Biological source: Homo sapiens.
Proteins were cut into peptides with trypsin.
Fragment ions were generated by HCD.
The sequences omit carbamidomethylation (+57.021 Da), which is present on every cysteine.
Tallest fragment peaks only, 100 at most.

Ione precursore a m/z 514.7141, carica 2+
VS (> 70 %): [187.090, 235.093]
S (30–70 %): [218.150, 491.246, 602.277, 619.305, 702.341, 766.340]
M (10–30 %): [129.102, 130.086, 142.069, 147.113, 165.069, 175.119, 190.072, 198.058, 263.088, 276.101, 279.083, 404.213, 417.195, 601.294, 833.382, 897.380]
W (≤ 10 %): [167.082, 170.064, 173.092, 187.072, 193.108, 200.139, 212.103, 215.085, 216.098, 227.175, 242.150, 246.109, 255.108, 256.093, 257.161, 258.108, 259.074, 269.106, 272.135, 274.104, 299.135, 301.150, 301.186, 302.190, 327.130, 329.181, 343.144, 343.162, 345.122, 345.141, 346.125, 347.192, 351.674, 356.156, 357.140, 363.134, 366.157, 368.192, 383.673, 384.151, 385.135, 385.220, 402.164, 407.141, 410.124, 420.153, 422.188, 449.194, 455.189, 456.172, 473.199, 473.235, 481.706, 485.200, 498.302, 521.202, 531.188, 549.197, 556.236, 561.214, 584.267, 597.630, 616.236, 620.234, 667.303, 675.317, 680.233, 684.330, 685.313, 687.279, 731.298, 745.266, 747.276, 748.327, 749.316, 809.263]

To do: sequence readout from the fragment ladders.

The precursor appears at m/z 514.7141 with charge 2+; its neutral mass is 1027.414 Da.

y series from the C-terminal end, starting value H2O + H+ (19.018):
y1 147.113: +128.095 = K
y2 218.150: +71.037 = A
y3 347.192: +129.042 = E
y4 404.213: +57.021 = G
y5 491.246: +87.033 = S
y6 619.305: +128.059 = Q
y7 766.340: +147.035 = M(+15.99)
y8 897.380: +131.040 = M
Delta mass, final y ion to intact peptide (MH+): 131.04 = M

b ladder as read from the N-terminus, with a proton (1.007) as the base:
b2 263.088: +262.081 = a gap that may be D + F, or D + M(+15.99), or M + M (this step gives no order)
b3 410.124: +147.036 = M(+15.99)

Spectrum assigned to MMM[Oxidation]QSGEAK (calc. 1027.414 Da).

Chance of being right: 0.99
Fragment annotation:
129.102	y1-H2O
130.086	y1-NH3
147.113	y1
187.072	int(GE)
200.139	y2-H2O
216.098	int(QS)
218.150	y2
235.093	a2
256.093	int(SGE-H2O)
258.108	int(GEA)
263.088	b2
274.104	int(SGE)
276.101	int(M[Oxidation]Q)
279.083	int(MM[Oxidation])
301.150	y6-H2O²⁺
329.181	y3-H2O
345.122	int(M[Oxidation]QS-H2O)
345.141	int(SGEA)
346.125	b3-CH4SO
347.192	y3
351.674	y7-CH4SO²⁺
363.134	int(M[Oxidation]QS)
383.673	y7²⁺
402.164	int(QSGE)
404.213	y4
407.141	int(MM[Oxidation]Q)
410.124	b3
417.195	y8-CH4SO²⁺
420.153	int(M[Oxidation]QSG)
449.194	y8²⁺
473.235	y5-H2O
491.246	y5
561.214	b5-CH4SO
601.294	y6-H2O
602.277	y6-NH3
619.305	y6
702.341	y7-CH4SO
747.276	b7-CH4SO
748.327	y7-H2O
749.316	y7-NH3
766.340	y7
833.382	y8-CH4SO
897.380	y8